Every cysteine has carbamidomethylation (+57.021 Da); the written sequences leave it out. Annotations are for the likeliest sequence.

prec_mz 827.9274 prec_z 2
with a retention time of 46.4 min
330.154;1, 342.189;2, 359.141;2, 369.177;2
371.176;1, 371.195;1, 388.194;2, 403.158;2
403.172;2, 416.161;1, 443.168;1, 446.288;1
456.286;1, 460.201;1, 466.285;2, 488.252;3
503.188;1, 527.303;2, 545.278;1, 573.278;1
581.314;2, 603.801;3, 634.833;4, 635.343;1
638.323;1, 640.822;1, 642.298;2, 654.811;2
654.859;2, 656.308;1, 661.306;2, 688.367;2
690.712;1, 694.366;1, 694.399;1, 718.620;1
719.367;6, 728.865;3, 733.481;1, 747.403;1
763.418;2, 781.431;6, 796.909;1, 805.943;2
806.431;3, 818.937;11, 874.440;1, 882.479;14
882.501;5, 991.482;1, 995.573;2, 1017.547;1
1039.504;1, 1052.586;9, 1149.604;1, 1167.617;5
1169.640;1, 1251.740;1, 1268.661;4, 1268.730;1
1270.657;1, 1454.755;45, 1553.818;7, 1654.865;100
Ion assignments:
466.29,y3
488.25,b4
581.31,y4
634.83,y11^2
642.30,b6-H2O
694.40,y5
719.37,y12-NH3^2
763.42,y6-H2O
781.43,y6
818.94,precursor-H2O^2
874.44,b8
882.48,y7
995.57,y8
1052.59,y9
1149.60,y10-H2O
1167.62,y10
1268.66,y11
1454.76,y12
1553.82,y13
1654.87,precursor
Sequences that fit:
#1 TVWTDGLTSLDRYK: 99%
Calculated monoisotopic mass: 1653.8362 Da; Explained intensity: 76%; Bonds covered: 11 of 13; Measured neutral mass: 1653.840 Da; Order not fixed by the main ion series: R12-K14

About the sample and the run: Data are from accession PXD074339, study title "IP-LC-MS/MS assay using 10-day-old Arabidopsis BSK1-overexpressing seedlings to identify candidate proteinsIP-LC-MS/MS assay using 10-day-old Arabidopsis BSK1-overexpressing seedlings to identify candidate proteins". Species sampled: Arabidopsis thaliana. Recorded for this sample: material: seedlings; time: 10 days; extract: anti-GFP immunoprecipitation. The proteins were cleaved with trypsin. Measured on timsTOF Pro (CID).